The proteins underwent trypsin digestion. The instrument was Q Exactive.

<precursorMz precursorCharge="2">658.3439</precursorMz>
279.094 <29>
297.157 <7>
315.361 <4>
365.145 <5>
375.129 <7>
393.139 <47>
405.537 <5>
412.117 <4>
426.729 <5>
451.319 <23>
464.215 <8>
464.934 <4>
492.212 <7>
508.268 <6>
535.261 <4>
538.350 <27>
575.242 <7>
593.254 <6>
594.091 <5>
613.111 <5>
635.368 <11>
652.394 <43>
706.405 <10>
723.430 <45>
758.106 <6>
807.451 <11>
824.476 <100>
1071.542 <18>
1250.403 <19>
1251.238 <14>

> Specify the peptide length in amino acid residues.
Residues: 9.

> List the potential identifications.
DYNVTANSK(tmtpro) [confident]

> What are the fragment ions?
- b2, 279.094
- a3, 365.145
- b3-H2O, 375.129
- b3, 393.139
- y1, 451.319
- a4, 464.215
- b4, 492.212
- y2, 538.350
- b5-H2O, 575.242
- b5, 593.254
- y3-NH3, 635.368
- y3, 652.394
- y4-NH3, 706.405
- y4, 723.430
- y5-NH3, 807.451
- y5, 824.476

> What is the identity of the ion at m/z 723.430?
The peak at m/z 723.430 comes from y4, that is, the last 4 residues (ANSK), charge 1+.

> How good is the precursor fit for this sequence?
-0.6 ppm, based on a calculated m/z of 658.3443.